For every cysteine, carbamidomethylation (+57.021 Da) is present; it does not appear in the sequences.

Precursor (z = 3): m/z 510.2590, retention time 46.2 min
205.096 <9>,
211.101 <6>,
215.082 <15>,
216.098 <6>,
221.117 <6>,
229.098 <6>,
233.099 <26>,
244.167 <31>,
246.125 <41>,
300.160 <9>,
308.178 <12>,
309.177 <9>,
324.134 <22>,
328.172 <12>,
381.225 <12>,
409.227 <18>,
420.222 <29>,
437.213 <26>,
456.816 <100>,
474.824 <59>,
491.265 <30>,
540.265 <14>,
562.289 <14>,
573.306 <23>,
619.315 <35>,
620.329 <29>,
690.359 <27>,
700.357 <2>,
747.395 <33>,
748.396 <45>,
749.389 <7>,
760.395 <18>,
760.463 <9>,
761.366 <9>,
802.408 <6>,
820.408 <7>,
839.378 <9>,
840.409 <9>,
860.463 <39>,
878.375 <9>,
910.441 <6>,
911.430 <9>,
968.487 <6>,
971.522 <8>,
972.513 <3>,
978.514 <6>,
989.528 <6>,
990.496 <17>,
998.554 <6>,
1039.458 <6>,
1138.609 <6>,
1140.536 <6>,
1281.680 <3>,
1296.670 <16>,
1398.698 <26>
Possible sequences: {"MTLGHEIGAGAACLK": 0.99}
Modifications: only the fixed ones; Calculated monoisotopic mass: 1527.7538 Da; Mass error: +0.9 ppm; Cleavages seen: 8 of 14; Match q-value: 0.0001; Order not shown by the fragments: M1-T2, L3-H5, G10-A11, C13-K15
Fragment assignments:
215.082 → b2-H2O
233.099 → b2
328.172 → b3-H2O
420.222 → y3
437.213 → internal-LGHE
491.265 → y4
540.265 → b5
619.315 → y6
690.359 → y7
747.395 → y8
860.463 → y9
910.441 → b9
989.528 → y10
1296.670 → y13

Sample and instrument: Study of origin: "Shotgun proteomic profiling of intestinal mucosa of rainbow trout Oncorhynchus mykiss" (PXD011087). Sample origin: Oncorhynchus mykiss. The sample: material: posterior intestinal mucosa; treatment: mock exposure (sterile tryptic soya broth); time: 3 days post exposure; extract: FASP tryptic digest. Cleavage enzyme: trypsin. The instrument was TripleTOF 5600.